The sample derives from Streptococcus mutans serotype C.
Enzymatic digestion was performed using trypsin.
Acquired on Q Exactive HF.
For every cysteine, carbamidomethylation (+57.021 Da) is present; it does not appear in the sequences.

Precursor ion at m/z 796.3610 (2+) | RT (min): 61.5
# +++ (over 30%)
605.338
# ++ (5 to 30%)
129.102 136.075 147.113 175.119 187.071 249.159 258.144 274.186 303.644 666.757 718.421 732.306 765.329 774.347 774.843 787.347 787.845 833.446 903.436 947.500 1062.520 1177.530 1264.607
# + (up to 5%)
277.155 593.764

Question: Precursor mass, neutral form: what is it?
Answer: The m/z less the proton mass (1.00728), all multiplied by 2, is 1590.707 Da.

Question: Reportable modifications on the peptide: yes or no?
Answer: Nope.

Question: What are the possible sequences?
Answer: LGEDDDNDIPAYVR
Confidence in the match: 0.90

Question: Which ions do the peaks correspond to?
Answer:
136.075: Imm-Y
175.119: y1
187.071: internal-GE
274.186: y2
605.338: y5
718.421: y6
787.347: parent-H2O^2+
787.845: parent-NH3^2+
833.446: y7
947.500: y8
1062.520: y9
1177.530: y10